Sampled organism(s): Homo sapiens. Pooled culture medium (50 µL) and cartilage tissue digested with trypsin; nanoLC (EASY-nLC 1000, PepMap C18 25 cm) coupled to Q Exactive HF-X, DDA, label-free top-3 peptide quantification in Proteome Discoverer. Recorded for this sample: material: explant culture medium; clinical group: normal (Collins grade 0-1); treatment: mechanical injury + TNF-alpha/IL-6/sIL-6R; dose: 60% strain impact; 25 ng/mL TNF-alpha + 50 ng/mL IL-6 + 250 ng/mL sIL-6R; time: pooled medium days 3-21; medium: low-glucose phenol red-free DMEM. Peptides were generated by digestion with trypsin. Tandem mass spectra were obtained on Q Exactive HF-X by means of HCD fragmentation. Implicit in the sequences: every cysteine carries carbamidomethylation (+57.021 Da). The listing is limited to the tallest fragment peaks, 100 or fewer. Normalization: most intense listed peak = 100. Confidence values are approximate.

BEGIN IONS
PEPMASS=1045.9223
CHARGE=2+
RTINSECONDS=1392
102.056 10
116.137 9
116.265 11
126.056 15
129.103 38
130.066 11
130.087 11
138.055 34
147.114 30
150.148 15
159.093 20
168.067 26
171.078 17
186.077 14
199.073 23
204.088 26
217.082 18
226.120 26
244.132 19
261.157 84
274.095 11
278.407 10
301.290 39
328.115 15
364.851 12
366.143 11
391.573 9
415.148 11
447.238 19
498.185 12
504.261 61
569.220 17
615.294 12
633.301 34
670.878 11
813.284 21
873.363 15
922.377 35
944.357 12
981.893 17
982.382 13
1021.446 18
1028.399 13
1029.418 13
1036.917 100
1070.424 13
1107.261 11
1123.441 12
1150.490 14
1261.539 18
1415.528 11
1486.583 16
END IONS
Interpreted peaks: 102.06 a1, 129.10 y1-18, 130.09 y1-17, 147.11 y1, 159.09 immonium W, 199.07 b2-18, 217.08 b2, 244.13 y2-17, 261.16 y2, 328.12 b3-18, 415.15 b4-18, 447.24 y3, 504.26 y4, 615.29 y5-18, 633.30 y5, 813.28 b8, 873.36 y15^2, 922.38 y7, 1021.45 y8, 1036.92 prec-18^2, 1150.49 y9, 1486.58 y12
Peptide candidates:
1. ESESTAADQEVCEEGWNK and a sodium ion in place of a proton (+21.982 Da), position not fixed by the fragments	probable